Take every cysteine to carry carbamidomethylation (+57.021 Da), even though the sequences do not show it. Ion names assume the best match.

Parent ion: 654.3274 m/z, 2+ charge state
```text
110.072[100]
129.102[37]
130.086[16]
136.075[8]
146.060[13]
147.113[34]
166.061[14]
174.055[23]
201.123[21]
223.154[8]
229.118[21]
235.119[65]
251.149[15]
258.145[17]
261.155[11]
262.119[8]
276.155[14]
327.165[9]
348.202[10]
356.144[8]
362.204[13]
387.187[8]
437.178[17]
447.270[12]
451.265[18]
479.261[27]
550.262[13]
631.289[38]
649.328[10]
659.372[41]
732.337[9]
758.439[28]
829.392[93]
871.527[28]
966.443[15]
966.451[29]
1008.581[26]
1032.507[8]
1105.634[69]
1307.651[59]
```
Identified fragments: y1 at 147.113; y2 at 276.155; y5 at 631.289; y6 at 732.337; y7 at 829.392; y8 at 966.451; b2 at 229.118; b4 at 479.261; b9 at 1032.507; y1-H2O at 129.102; y1-NH3 at 130.086; y2-H2O at 258.145; y3-H2O at 387.187; a2 at 201.123; a4 at 451.265; p at 1307.651; LH-CO internal at 223.154; HP internal at 235.119; LH internal at 251.149; LHP internal at 348.202; PEE internal at 356.144; imm. H at 110.072
Sequences that fit: {"DLLHPTPEEEK": "99%"}
Mods: none
Monoisotopic mass: 1306.6405 Da
Precursor mass error: -0.2 ppm
Intensity explained: 65%
Backbone bonds with an ion: 7 of 10
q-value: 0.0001
Taxon: Danio rerio
Measured neutral mass: 1306.640 Da
Residues whose order the peaks leave open: D1-L2, P7-E9

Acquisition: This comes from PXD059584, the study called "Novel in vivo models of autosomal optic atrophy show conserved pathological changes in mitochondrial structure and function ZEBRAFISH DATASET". Species of origin: Danio rerio. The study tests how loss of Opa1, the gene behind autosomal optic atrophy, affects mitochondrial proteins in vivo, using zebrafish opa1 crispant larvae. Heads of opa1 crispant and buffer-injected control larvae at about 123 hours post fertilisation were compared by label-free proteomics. Sample conditions: material: larval heads. Digestion enzyme: trypsin. Data were collected on Q Exactive. Charge deconvolution was applied to those fragments whose charge was readable.